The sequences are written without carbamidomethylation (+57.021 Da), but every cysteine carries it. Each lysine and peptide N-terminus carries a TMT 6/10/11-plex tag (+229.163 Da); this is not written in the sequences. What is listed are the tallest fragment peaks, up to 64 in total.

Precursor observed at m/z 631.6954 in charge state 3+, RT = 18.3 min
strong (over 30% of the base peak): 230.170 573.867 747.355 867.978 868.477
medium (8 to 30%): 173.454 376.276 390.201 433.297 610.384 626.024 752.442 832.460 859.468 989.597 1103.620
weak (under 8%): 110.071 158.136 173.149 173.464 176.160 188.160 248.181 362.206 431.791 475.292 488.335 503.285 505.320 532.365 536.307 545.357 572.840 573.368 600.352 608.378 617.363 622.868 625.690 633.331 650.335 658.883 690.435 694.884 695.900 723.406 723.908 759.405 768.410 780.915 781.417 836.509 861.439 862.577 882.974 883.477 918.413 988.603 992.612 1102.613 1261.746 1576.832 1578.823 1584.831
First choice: CLEN[Deamidated]GNLKEK (confidence 99%)
Calculated mass: 1892.0646 Da | Error: -0.1 ppm | Bonds covered: 9 of 9 | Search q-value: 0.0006 | Protein match: Dehydrogenase/reductase SDR family member 7 (DHRS7, Q9Y394) | Taxon: Homo sapiens
Matched peaks: 573.867 = y6^2+, 747.355 = b4, 230.170 = cleaved tag, 376.276 = y1, 390.201 = b1, 626.024 = parent-NH3^3+, 752.442 = y9^2+, 695.900 = y8^2+, 505.320 = y2, 694.884 = b8^2+, 625.690 = parent-H2O^3+, 759.405 = b9^2+, 503.285 = b2, 488.335 = y4^2+, 622.868 = y7-NH3^2+, 918.413 = b6, 362.206 = a1, 431.791 = y3^2+, 545.357 = y5^2+, 862.577 = y3, 475.292 = a2, 1261.746 = y7

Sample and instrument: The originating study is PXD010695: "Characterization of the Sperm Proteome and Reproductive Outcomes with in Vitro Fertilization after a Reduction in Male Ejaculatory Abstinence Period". The sample originates from Homo sapiens. Sample details: material: sperm from semen; clinical group: normal. Digested with trypsin. The instrument in this experiment was Orbitrap Fusion; ions were fragmented by HCD.